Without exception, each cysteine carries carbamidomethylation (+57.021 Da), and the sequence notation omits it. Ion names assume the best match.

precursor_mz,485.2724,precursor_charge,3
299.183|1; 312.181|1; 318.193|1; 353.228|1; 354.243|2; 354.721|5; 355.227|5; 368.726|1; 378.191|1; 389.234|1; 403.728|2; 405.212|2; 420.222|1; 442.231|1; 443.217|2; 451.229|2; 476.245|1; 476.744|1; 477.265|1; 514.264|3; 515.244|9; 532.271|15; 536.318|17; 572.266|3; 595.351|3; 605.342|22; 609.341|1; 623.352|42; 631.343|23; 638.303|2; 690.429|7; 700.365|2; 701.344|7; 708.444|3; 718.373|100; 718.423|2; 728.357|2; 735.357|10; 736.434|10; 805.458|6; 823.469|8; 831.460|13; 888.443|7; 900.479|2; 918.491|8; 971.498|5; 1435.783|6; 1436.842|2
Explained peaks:
y4 532.27
y5 +V 631.34
y6 +S 718.37
y7 +I 831.46
y8 +S 918.49
y10^2+ +VK(+72.02) 609.34
b4 536.32
b5 +S 623.35
b5^2+ 312.18
b6 +I 736.43
b6^2+ 368.73
b7 +S 823.47
y4-H2O 514.26
y4-NH3 515.24
y6-H2O 700.37
y6-NH3 701.34
y8-H2O 900.48
y8-NH3^2+ 451.23
b3-H2O 318.19
b5-H2O 605.34
b6-H2O 718.42
b7-H2O 805.46
b7-NH3^2+ 403.73
a6 708.44
Leading candidate: HVVK(+72.02)SISVQQEK [90%]
Molecular formula: C63H108N18O21; Mass error: +1.2 ppm; Intensity explained: 80%; Backbone bonds with an ion: 6 of 11; Organism: Mus musculus; Order not fixed by the main ion series: H1-V2, V3-K4, Q9-K12

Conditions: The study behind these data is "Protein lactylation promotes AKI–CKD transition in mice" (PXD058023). The origin of the sample is Mus musculus. Sample details: material: kidney. Digest: trypsin. Acquisition was done on timsTOF Pro. Where isotope peaks gave a fragment's charge, it was converted to its singly charged m/z.